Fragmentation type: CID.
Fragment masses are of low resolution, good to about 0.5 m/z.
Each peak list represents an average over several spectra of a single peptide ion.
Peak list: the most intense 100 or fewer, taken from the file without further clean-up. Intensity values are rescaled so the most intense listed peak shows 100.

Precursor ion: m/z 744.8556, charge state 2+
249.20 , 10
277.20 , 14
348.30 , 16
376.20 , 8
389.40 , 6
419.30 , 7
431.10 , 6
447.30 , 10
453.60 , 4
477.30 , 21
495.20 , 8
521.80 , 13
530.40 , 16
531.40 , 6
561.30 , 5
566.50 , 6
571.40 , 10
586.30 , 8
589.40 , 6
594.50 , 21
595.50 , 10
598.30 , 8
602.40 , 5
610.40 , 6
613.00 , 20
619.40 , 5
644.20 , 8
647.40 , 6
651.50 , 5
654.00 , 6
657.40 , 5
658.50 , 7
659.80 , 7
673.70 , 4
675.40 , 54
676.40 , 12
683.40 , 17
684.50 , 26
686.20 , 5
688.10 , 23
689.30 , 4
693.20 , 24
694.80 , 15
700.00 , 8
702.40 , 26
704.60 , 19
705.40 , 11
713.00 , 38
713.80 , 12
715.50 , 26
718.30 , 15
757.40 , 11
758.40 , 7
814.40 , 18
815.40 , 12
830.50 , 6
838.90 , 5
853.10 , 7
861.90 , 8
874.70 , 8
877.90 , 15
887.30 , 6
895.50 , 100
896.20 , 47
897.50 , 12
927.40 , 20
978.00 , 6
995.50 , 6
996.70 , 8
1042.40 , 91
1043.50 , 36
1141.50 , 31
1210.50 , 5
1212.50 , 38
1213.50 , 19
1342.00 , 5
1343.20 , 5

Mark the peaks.
y3 376.20; y4 477.30; y6 675.40; y8 895.50; y9 1042.40; y9++ 521.80; y10 1141.50; y10++ 571.40; y11 1212.50; b2 277.20; b3 348.30; b4 447.30; b5 594.50; b6 757.40; b7 814.40; y5-NH3 561.30; y6-H2O 657.40; b9-NH3 995.50; a2 249.20; a4 419.30; a5 566.50; b5 13C 595.50; y6 13C 676.40; b6 13C 758.40; b7 13C 815.40; y9 13C 1043.50; y11 13C 1213.50

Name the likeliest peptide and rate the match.
LYAVM[Oxidation]YGPTTNDK
Reliability: confident, 99%
Lower-ranked matches: n/a

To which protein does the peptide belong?
Urease (ure1, O00084), residues 275 to 287.

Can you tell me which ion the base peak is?
m/z 895.50 is identified as y8, representing the last 8 residues (YGPTTNDK), charge 1+.